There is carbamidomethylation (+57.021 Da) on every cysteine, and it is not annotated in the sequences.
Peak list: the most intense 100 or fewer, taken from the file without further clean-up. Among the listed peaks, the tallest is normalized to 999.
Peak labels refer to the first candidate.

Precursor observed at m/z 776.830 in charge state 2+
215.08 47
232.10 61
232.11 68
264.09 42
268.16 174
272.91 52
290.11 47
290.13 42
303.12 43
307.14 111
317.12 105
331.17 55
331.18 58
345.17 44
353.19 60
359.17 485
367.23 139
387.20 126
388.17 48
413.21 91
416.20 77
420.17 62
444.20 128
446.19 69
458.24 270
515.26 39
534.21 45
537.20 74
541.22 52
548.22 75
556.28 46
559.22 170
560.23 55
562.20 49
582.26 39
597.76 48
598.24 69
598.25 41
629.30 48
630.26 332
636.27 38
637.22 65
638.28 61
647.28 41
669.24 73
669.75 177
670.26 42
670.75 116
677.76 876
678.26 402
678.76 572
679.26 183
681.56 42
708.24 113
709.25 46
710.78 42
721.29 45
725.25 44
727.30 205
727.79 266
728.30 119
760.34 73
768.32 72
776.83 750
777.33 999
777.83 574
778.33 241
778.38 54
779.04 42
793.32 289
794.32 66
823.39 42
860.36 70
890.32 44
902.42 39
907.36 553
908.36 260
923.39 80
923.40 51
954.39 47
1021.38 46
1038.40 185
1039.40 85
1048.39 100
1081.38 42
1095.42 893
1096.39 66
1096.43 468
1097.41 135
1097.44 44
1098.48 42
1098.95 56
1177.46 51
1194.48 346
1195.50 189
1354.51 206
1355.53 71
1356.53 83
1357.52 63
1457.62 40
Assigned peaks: 307.14 = y2 +CK | 444.20 = y3 +H | 559.22 = y4 +D | 630.26 = y5 +A | 793.32 = y6 +Y | 907.36 = y7 +N | 1038.40 = y8 +M | 1095.42 = y9 +G | 548.22 = y9^2 | 1194.48 = y10 +V | 597.76 = y10^2 | 1354.51 = y11 +C | 677.76 = y11^2 | 727.30 = y12^2 +V | 359.17 = b3 +VVC | 458.24 = b4 +V | 515.26 = b5 +G | 760.34 = b7 +MN | 923.40 = b8 +Y | 290.11 = y2-NH3 | 541.22 = y4-H2O | 388.17 = y6-H2O^2 | 890.32 = y7-NH3 | 1021.38 = y8-NH3 | 1177.46 = y10-NH3 | 669.24 = y11-NH3^2 | 331.18 = a3 | 768.32 = p-NH3^2 | 776.83 = p^2 | 560.23 = y4+i | 678.26 = y11^2+i | 678.76 = y11^2+2i | 679.26 = y11^2+3i | 727.79 = y12^2+i | 728.30 = y12^2+2i | 777.33 = p^2+i | 777.83 = p^2+2i | 778.33 = p^2+3i | 794.32 = y6+i | 908.36 = y7+i | 1096.43 = y9+i | 1097.44 = y9+2i | 1195.50 = y10+i | 1355.53 = y11+i | 1356.53 = y11+2i | 1357.52 = y11+3i
Suggested sequence: VVCVGMNYADHCK
How sure: firm, 99%
Next best: none
Modifications: only the fixed ones; Elemental formula: C64H101N19O20S3; Theoretical neutral mass: 1551.6632 Da; Cleavages seen: 11 of 12; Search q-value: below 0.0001; Neutral mass: 1551.645 Da

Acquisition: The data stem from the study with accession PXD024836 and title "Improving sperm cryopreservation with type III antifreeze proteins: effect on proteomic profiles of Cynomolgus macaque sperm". The sample: organism: Macaca fascicularis; material: sperm. The sample was digested using trypsin. MS instrument: timsTOF Pro.